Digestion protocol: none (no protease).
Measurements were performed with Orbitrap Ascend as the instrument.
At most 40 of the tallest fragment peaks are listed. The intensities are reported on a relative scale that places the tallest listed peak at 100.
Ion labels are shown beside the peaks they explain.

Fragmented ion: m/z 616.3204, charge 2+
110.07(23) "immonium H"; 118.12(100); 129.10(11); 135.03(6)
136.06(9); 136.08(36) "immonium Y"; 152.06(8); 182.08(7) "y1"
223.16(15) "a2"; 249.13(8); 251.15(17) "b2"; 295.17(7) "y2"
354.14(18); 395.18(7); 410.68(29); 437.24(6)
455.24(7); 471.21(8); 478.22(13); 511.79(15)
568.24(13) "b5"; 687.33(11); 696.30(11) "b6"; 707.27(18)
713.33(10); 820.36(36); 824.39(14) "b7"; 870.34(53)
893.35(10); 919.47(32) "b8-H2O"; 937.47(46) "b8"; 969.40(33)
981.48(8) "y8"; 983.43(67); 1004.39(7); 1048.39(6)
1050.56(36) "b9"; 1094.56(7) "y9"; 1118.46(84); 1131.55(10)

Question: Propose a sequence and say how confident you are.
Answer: HLDSDQKLLY (almost certain, 99%)
Likely also present: LPQNDDHYVM/2 at m/z 616.27, with y2 249.13, b7 820.36, y7 893.35, b8 983.43, y9 1118.46